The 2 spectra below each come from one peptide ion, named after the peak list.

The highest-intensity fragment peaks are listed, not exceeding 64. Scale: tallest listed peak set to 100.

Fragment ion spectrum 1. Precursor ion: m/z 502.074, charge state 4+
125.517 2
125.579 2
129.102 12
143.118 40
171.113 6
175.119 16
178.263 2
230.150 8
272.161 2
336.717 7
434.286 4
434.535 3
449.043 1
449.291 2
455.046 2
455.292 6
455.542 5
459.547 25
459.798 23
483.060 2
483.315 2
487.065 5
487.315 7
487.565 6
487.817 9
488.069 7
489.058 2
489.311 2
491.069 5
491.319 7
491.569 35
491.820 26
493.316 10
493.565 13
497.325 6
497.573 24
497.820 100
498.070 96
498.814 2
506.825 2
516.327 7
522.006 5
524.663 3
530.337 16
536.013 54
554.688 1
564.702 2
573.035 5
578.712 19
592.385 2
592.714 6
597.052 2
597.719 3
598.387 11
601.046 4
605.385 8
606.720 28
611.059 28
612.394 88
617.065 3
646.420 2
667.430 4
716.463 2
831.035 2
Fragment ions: 175.119 y1, 516.327 y5, 336.717 y6++, 506.825 y9++, 536.013 y14+++, 578.712 y15+++, 434.286 y15++++, 612.394 y16+++, 459.547 y16++++, 487.817 y17++++, 171.113 b2, 272.161 b3, 497.325 b9++, 667.430 b12++, 611.059 b17+++, 143.118 a2, 497.573 prec-H2O++++, 497.820 prec-NH3++++, 230.150 TK internal, 434.535 y15++++ isotope, 459.798 y16++++ isotope, 488.069 y17++++ isotope, 498.070 prec-NH3++++ isotope
First choice: GITKPAIRRLARRGGVKR [fairly high, 90%]
Modified residues: none; Formula: C86H161N35O20; Measured neutral mass: 2004.267 Da; Residues whose order the peaks leave open: P5-R9, L10-R12, G14-K17

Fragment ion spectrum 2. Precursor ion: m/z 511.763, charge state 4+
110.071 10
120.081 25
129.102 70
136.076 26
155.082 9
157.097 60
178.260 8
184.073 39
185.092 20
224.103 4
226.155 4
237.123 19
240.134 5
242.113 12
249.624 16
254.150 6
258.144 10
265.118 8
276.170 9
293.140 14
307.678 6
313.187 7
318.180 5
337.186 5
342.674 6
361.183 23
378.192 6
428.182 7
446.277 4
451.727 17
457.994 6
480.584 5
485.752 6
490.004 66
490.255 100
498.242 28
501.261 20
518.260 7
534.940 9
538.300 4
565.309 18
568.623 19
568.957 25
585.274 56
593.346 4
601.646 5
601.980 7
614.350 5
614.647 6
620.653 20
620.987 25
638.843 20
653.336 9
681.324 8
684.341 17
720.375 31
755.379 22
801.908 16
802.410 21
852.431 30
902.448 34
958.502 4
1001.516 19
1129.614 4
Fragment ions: 361.183 y3, 498.242 y4, 249.624 y4++, 585.274 y5, 293.140 y5++, 684.341 y6, 342.674 y6++, 755.379 y7, 378.192 y7++, 902.448 y8, 451.727 y8++, 1001.516 y9, 501.261 y9++, 1129.614 y10, 565.309 y10++, 638.843 y11++, 720.375 y12++, 480.584 y12+++, 801.908 y13++, 534.940 y13+++, 852.431 y14++, 568.623 y14+++, 601.646 y15+++, 620.653 y16+++, 490.004 y17++++, 185.092 b2, 242.113 b3, 224.103 b3-H2O, 157.097 a2, 155.082 PG internal, 237.123 TY-CO internal, 240.134 GVT-H2O internal, 254.150 PGV internal, 258.144 GVT internal, 265.118 TY internal, 276.170 FK internal, 318.180 VFA internal, 428.182 TYY internal, 446.277 KVFA internal, 518.260 PGVTY internal, 538.300 YFKV internal, 681.324 PGVTYY internal, 110.071 imm(H), 120.081 imm(F), 136.076 imm(Y), 490.255 y17++++ isotope, 568.957 y14+++ isotope, 601.980 y15+++ isotope, 620.987 y16+++ isotope, 802.410 y13++ isotope
First choice: SPGVTYYFKVFAVSHGRE [high, 99%]
Modified residues: none; Formula: C96H138N24O26; Measured neutral mass: 2043.023 Da; Residues whose order the peaks leave open: G16-E18

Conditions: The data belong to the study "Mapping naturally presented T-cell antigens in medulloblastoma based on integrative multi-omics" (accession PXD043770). Taxonomy: Homo sapiens. Immunopeptidomics atlas of medulloblastoma: HLA class I and class II peptides were immunoprecipitated from tumors of patients and sequenced by LC-MS/MS to find tumor-associated antigens, compared against a benign immunopeptidome database and integrated with transcriptomic and epigenetic data. Each tumor gives HLA class I and, for some, class II eluates, often with repeated injections. Conditions of this sample: material: brain tumor tissue; clinical group: medulloblastoma; extract: HLA class II immunoprecipitation (Tü39 and L243). There was no protease digestion in this experiment. The peptide ions were fragmented by HCD; the mass spectrometer was Orbitrap Fusion Lumos.